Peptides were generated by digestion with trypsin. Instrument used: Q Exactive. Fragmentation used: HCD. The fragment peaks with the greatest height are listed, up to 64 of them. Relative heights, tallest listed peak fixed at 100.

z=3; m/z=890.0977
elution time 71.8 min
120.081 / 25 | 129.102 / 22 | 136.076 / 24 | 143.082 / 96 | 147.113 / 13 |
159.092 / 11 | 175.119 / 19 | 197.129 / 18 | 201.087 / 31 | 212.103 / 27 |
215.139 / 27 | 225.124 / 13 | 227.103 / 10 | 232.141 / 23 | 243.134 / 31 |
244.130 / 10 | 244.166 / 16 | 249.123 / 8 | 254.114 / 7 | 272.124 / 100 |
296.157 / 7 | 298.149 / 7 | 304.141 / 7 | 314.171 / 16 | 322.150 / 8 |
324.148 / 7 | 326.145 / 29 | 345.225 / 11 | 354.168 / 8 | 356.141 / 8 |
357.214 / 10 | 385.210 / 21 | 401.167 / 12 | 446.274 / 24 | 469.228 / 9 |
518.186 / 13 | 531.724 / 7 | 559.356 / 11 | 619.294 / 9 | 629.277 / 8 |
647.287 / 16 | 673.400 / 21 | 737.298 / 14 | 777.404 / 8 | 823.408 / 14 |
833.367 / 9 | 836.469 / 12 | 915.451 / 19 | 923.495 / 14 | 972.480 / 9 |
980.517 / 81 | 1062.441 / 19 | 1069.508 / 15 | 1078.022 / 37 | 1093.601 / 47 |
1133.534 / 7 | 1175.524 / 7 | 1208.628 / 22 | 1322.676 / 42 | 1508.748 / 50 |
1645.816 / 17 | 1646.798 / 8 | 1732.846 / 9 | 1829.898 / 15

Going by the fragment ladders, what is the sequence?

The neutral mass of the precursor (m/z 890.0977, 3+) is 2667.271 Da.

The y series goes from the C-terminus, and its starting value is water plus a proton (19.018):
y1 175.119: +156.101 = R
y2 232.141: +57.022 = G
y3 345.225: +113.084 = L/I
y4 446.274: +101.049 = T
y5 559.356: +113.082 = L/I
y6 673.400: +114.044 = N
y7 836.469: +163.069 = Y
y8 923.495: +87.026 = S
y9 980.517: +57.022 = G
y10 1093.601: +113.084 = L/I
y11 1208.628: +115.027 = D
y12 1322.676: +114.048 = N
y13 1508.748: +186.072 = W
y14 1645.816: +137.068 = H
y15 1732.846: +87.030 = S
y16 1829.898: +97.052 = P
The last y ion falls 838.38 short of MH+, which corresponds to a gap, not read here

b series, N-terminal residue first, counted from a proton (1.007):
b2 143.082: +142.075 = possibly A + A
b3 272.124: +129.042 = E
b4 385.210: +113.086 = L/I

From b 385.210, y 1829.898 and the neutral mass: 454.18 = a gap, not read here

Combined: [gap 142.075]EL[gap 454.18]PSHWNDLGSYNLTLGR. These steps give only the mass of each gap. L = Leu or Ile.

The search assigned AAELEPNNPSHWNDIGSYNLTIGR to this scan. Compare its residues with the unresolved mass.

142.075 = AA (calculated 142.074)
454.18 = EPNN (calculated 454.181)
The whole peptide comes to 2667.268 Da, against 2667.271 measured.

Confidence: 0.99
Fragment assignments:
  175.119 y(1)
  232.141 y(2)
  345.225 y(3)
  446.274 y(4)
  559.356 y(5)
  673.400 y(6)
  836.469 y(7)
  923.495 y(8)
  980.517 y(9)
  1093.601 y(10)
  1208.628 y(11)
  1322.676 y(12)
  1508.748 y(13)
  1645.816 y(14)
  823.408 y(14)++
  1732.846 y(15)
  1829.898 y(16)
  915.451 y(16)++
  972.480 y(17)++
  1078.022 y(19)++
  143.082 b(2)
  272.124 b(3)
  385.210 b(4)
  1069.508 y(19)-NH3++
  1133.534 y(20)-H2O++
  254.114 b(3)-H2O
  244.130 a(3)
  357.214 a(4)
  197.129 LT-H2O internal
  201.087 AE internal
  212.103 PN internal
  215.139 LT internal
  225.124 EL-H2O internal
  227.103 EP internal
  243.134 EL internal
  304.141 PSH-H2O internal
  314.171 AEL internal
  322.150 PSH internal
  324.148 HW internal
  326.145 PNN internal
  469.228 ELEP internal
  647.287 PNNPSH internal
  737.298 PSHWND internal
  136.076 imm. Y
  159.092 imm. W